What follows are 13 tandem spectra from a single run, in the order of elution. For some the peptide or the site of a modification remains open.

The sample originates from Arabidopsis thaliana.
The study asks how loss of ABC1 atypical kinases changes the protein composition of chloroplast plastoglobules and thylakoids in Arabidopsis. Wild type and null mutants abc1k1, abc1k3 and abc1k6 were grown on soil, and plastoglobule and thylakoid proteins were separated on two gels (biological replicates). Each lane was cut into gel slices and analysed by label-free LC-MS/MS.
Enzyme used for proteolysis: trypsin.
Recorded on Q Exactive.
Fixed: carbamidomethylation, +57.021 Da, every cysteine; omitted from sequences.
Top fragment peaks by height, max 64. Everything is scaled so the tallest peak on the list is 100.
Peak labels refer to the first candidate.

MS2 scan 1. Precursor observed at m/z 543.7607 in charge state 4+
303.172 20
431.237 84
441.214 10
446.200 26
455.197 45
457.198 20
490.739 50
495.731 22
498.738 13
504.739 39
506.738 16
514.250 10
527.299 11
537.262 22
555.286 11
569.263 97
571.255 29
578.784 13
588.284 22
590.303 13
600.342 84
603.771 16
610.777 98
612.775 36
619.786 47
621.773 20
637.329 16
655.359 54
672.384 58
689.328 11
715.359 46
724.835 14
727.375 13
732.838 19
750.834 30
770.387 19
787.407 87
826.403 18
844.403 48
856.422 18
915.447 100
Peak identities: 303.172 is y2; 431.237 is y3; 672.384 is y5; 787.407 is y6; 455.197 is b9^2+; 504.739 is b10^2+; 569.263 is b11^2+; 619.786 is b12^2+; 750.834 is b14^2+; 527.299 is y4-NH3; 655.359 is y5-NH3; 770.387 is y6-NH3; 446.200 is b9-H2O^2+; 495.731 is b10-H2O^2+; 610.777 is b12-H2O^2+
Hits: {"[+27.9949]-HSGRPGGMTVETFDQLQQR": "15%", "HS[+27.9949]GRPGGMTVETFDQLQQR": "15%", "HSGRPGGMT[+27.9949]VETFDQLQQR": "5%", "none of these": "65%"}
The fragments leave the site open.
Neutral mass: 2171.014 Da

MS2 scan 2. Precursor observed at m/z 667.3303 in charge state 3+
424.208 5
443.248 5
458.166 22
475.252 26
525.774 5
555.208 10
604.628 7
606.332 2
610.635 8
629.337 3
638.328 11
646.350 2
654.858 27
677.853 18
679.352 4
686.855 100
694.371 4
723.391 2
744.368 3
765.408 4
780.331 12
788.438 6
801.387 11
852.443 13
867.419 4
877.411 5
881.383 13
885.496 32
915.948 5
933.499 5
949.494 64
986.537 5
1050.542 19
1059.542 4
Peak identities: 694.371 is y5; 765.408 is y6; 852.443 is y7; 949.494 is y8; 475.252 is y8^2+; 1050.542 is y9; 525.774 is y9^2+; 638.328 is y11^2+; 686.855 is y12^2+; 744.368 is y13^2+; 788.438 is y7-CH4SO; 885.496 is y8-CH4SO; 443.248 is y8-CH4SO^2+; 986.537 is y9-CH4SO; 606.332 is y11-CH4SO^2+; 654.858 is y12-CH4SO^2+; 677.853 is y12-H2O^2+
Hits: {"VAPNMDPPQTPSAFM[+15.9949]KPR": "85%", "VAPNMDPPQTPSAFMKP[+15.9949]R": "5%"}
The fragments leave the site open.
Calculated monoisotopic mass: 1998.9656 Da | Precursor mass error: +1.8 ppm | Bonds covered: 8 of 17 | Neutral mass: 1998.969 Da | Order not fixed by the main ion series: V1-M5, P8-Q9, F14-R18

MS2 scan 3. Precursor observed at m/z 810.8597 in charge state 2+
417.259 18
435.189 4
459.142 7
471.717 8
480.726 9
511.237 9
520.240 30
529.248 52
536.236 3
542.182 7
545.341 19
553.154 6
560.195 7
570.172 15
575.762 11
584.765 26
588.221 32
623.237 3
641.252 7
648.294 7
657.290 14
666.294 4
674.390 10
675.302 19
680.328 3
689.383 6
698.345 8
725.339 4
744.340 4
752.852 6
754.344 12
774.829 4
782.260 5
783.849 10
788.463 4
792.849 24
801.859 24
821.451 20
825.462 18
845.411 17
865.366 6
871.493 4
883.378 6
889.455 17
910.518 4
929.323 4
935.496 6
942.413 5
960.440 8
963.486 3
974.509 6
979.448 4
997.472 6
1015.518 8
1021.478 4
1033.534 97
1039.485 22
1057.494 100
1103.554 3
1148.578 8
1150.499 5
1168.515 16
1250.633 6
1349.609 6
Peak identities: 545.341 is y4; 674.390 is y5; 821.451 is y6; 960.440 is y7; 480.726 is y7^2+; 1057.494 is y8; 529.248 is y8^2+; 1349.609 is y10; 675.302 is y10^2+; 435.189 is b4; 942.413 is y7-H2O; 471.717 is y7-H2O^2+; 1039.485 is y8-H2O; 520.240 is y8-H2O^2+; 1168.515 is y9-H2O; 584.765 is y9-H2O^2+; 666.294 is y10-H2O^2+; 744.340 is y12-H2O^2+; 782.260 is b7-H2O; 929.323 is b8-H2O; 801.859 is parent-H2O^2+; 641.252 is internal PD[+23.9581]FEK
Hits: {"DGVYEPDFEKLER, carrying an aluminium ion in place of three protons (+23.958 Da) at an undetermined site": "90%"}
Neutral mass: 1619.705 Da

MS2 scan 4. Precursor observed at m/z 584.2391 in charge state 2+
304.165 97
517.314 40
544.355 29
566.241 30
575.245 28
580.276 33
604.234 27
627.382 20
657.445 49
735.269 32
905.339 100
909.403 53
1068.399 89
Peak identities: 304.165 is y2; 580.276 is y4; 905.339 is y6; 1068.399 is y7; 735.269 is b5
Hits: {"VYDWFEER + an aluminium ion in place of three protons (+23.958 Da) (site open)": "90%"}
Neutral mass: 1166.464 Da

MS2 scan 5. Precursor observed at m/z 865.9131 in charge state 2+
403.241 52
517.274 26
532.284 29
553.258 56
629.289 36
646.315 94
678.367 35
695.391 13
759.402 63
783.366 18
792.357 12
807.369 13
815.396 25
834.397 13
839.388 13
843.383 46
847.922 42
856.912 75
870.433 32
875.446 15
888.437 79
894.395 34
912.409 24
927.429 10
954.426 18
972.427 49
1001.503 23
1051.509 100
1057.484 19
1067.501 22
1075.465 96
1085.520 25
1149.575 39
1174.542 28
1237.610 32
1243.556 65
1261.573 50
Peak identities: 532.284 is y4; 646.315 is y5; 759.402 is y6; 912.409 is y7; 1075.465 is y8; 1174.542 is y9; 1261.573 is y10; 972.427 is b8; 1085.520 is b9; 629.289 is y5-NH3; 894.395 is y7-H2O; 1243.556 is y10-H2O; 807.369 is y13-H2O^2+; 954.426 is b8-H2O; 1067.501 is b9-H2O; 856.912 is parent-H2O^2+
Hits: {"VQELSVYEINELDR plus an aluminium ion in place of three protons (+23.958 Da), site not determined": "40%", "none of these": "60%"}
Neutral mass: 1729.812 Da

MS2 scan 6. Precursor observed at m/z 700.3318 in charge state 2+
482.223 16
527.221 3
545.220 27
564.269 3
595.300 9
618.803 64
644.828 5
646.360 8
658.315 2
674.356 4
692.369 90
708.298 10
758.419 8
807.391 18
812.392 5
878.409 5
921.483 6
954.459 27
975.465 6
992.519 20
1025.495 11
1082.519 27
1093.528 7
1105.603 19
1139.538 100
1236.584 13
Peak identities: 482.223 is y4; 595.300 is y5; 692.369 is y6; 807.391 is y7; 954.459 is y8; 1025.495 is y9; 1082.519 is y10; 1139.538 is y11; 1236.584 is y12; 618.803 is y12^2+; 708.298 is b7; 975.465 is b10; 674.356 is y6-H2O
Hits: {"YPGGAFDPLGYS[+27.9949]K": "85%", "none of these": "15%"}
Calculated monoisotopic mass: 1398.6456 Da | Precursor mass error: +2.5 ppm | Bonds covered: 10 of 12 | Neutral mass: 1398.649 Da | Order not fixed by the main ion series: Y11-K13

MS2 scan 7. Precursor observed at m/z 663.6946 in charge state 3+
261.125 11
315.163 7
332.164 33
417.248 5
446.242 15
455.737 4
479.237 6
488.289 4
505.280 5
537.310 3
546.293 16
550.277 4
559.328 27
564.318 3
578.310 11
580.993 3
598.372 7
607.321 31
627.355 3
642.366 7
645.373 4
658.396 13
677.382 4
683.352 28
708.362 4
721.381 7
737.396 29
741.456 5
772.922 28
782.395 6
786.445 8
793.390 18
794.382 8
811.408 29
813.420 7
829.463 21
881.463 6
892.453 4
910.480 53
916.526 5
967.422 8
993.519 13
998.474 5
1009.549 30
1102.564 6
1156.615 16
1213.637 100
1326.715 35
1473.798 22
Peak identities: 546.293 is y5; 683.352 is y6; 811.408 is y7; 910.480 is y8; 455.737 is y8^2+; 1009.549 is y9; 505.280 is y9^2+; 1156.615 is y10; 1213.637 is y11; 607.321 is y11^2+; 1326.715 is y12; 1473.798 is y13; 737.396 is y13^2+; 772.922 is y14^2+; 829.463 is y15^2+; 332.164 is b3; 315.163 is y3-H2O; 793.390 is y7-H2O; 794.382 is y7-NH3; 892.453 is y8-H2O; 642.366 is parent-CH4SO^3+; 479.237 is internal M[+15.9949]LAF
Hits: {"LAM[+15.9949]LAFLGFVVQHNVT[+27.9949]GK": "85%", "none of these": "15%"}
Calculated monoisotopic mass: 1988.0554 Da | Precursor mass error: +3.3 ppm | Bonds covered: 11 of 17 | Neutral mass: 1988.062 Da | Order not fixed by the main ion series: L1-M3, N14-K18

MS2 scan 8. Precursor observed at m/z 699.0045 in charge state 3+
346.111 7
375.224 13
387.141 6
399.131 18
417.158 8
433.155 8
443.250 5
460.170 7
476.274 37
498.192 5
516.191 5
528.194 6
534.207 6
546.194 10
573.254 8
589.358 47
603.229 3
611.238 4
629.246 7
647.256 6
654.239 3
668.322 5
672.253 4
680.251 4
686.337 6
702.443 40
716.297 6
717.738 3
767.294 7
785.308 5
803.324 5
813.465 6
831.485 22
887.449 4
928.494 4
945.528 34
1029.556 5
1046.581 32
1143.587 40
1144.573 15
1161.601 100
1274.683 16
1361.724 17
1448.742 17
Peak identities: 375.224 is y3; 476.274 is y4; 589.358 is y5; 702.443 is y6; 831.485 is y7; 945.528 is y8; 1046.581 is y9; 1161.601 is y10; 1274.683 is y11; 1361.724 is y12; 1448.742 is y13; 417.158 is b4; 647.256 is b6; 813.465 is y7-H2O; 928.494 is y8-NH3; 1029.556 is y9-NH3; 1143.587 is y10-H2O; 1144.573 is y10-NH3; 528.194 is b5-H2O; 629.246 is b6-H2O; 433.155 is internal SSEE; 443.250 is internal LITD; 460.170 is internal DTNE
Hits: {"[+42.0106]-ASSEETSSIDTNELITDLK": "55%", "none of these": "45%"}
Neutral mass: 2093.992 Da

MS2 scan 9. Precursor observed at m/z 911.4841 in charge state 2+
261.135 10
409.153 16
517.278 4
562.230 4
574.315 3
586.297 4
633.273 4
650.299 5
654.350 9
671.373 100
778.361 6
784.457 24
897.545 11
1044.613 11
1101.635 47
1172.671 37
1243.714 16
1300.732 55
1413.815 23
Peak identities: 671.373 is y6; 784.457 is y7; 897.545 is y8; 1044.613 is y9; 1101.635 is y10; 1172.671 is y11; 1243.714 is y12; 1300.732 is y13; 1413.815 is y14; 409.153 is b3; 650.299 is b6; 778.361 is b8; 654.350 is y6-NH3; 586.297 is b6-CH4SO
Hits: {"W[+3.9949]AM[+15.9949]LGAAGFIIPEALNK": "90%"}
Calculated monoisotopic mass: 1820.9495 Da | Precursor mass error: +2.3 ppm | Bonds covered: 9 of 16 | Neutral mass: 1820.954 Da | Order not fixed by the main ion series: W1-M3, P12-K17

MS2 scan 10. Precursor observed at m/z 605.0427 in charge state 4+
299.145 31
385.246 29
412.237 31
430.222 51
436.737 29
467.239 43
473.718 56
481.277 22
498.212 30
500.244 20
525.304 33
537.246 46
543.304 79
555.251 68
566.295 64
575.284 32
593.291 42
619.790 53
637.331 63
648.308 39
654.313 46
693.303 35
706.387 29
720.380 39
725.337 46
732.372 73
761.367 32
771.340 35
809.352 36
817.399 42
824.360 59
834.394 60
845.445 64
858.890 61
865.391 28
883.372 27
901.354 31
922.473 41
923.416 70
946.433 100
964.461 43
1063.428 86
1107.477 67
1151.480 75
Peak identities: 498.212 is y4; 654.313 is y6; 725.337 is y7; 385.246 is b4; 543.304 is b6; 706.387 is b7; 964.461 is b9; 525.304 is b6-H2O; 817.399 is b8-H2O; 946.433 is b9-H2O; 481.277 is internal PNVAV; 566.295 is internal PASPNV
Hits: {"ITGITGYEEYPASPNVAVGEVNL, carrying an aluminium ion in place of three protons (+23.958 Da) at an undetermined site": "40%", "none of these": "60%"}
Neutral mass: 2416.142 Da

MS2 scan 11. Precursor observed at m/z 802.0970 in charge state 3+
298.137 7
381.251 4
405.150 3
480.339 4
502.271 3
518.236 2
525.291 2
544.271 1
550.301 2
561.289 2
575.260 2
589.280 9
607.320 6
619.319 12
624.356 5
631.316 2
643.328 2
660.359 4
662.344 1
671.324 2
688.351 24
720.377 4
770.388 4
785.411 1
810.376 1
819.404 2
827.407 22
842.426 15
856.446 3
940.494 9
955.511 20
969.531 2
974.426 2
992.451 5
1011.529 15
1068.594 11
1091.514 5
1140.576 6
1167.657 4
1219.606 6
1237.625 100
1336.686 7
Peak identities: 550.301 is y4; 607.320 is y5; 770.388 is y6; 827.407 is y7; 940.494 is y8; 1011.529 is y9; 1140.576 is y10; 1237.625 is y11; 619.319 is y11^2+; 1336.686 is y12; 518.236 is b4; 589.280 is b5; 688.351 is b6; 785.411 is b7; 842.426 is b8; 955.511 is b9; 1068.594 is b10; 1167.657 is b11; 810.376 is y7-NH3; 1219.606 is y11-H2O; 624.356 is b6-CH4SO; 561.289 is a5; 660.359 is a6; 381.251 is internal LAVP
Hits: {"WAM[+15.9949]LAVPGILVPEALGYGNW[+3.9949]VK": "65%", "W[+15.9949]AMLAVPGILVPEALGYGNW[+3.9949]VK": "20%", "none of these": "15%"}
The fragments leave the site open.
Neutral mass: 2403.269 Da

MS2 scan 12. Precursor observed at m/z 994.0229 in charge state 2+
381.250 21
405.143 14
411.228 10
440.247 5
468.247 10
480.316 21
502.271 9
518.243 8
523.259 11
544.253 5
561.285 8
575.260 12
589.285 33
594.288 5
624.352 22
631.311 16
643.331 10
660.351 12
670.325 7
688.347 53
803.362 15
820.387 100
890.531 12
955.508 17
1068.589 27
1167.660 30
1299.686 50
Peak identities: 523.259 is y5; 594.288 is y6; 820.387 is y8; 1299.686 is y13; 518.243 is b4; 589.285 is b5; 688.347 is b6; 955.508 is b9; 1068.589 is b10; 1167.660 is b11; 803.362 is y8-NH3; 624.352 is b6-CH4SO; 561.285 is a5; 660.351 is a6; 381.250 is internal LAVP; 468.247 is internal PEALG; 480.316 is internal PGILV; 631.311 is internal PEALGY
Hits: {"WAM[+15.9949]LAVPGILVPEALGYGN": "60%", "W[+15.9949]AMLAVPGILVPEALGYGN": "30%"}
The fragments leave the site open.
Neutral mass: 1986.031 Da

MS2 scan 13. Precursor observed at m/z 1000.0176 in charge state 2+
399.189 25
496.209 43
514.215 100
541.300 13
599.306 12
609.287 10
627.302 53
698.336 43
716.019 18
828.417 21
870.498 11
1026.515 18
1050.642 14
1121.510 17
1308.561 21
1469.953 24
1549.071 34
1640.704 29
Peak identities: 399.189 is b3; 514.215 is b4; 627.302 is b5; 698.336 is b6; 1026.515 is b9; 496.209 is b4-H2O; 609.287 is b5-H2O; 599.306 is a5
Hits: {"[+27.9949]-QLEDIASQLELGEIQLAT": "40%", "none of these": "60%"}
Neutral mass: 1998.021 Da